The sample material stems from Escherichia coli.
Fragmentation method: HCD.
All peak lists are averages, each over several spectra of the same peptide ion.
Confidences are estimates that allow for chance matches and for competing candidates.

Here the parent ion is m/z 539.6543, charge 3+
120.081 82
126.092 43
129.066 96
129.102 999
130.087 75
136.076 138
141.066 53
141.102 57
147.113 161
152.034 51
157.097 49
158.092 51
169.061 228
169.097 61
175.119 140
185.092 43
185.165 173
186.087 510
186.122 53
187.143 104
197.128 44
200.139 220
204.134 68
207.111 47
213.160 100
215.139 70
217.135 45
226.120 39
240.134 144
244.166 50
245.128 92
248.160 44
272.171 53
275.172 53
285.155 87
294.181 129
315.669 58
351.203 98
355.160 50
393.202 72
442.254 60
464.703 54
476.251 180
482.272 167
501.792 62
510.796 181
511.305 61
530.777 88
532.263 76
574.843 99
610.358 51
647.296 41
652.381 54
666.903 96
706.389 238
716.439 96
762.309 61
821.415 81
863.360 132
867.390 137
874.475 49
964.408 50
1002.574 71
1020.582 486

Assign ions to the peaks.
y1 (147.113) | y2 (248.160) | y4 (482.272) | y5 (652.381) | y9 (1020.582) | y9²⁺ (510.796) | y10²⁺ (574.843) | y11²⁺ (610.358) | y12²⁺ (666.903) | y13²⁺ (716.439) | b2 (186.087) | b3 (285.155) | y1-H2O (129.102) | y1-NH3 (130.087) | y9-H2O (1002.574) | y9-H2O²⁺ (501.792) | b2-NH3 (169.061) | a2 (158.092) | K(ac)-NH3 immonium (126.092) | y9²⁺ iso1 (511.305)

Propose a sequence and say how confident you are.
GQVLAKPGTIK[+42.0106]PHTK (confidence 0.99)

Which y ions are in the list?
y1, y2, y4, y5, y9, y10, y11, y12 and y13.

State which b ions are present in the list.
b2 and b3.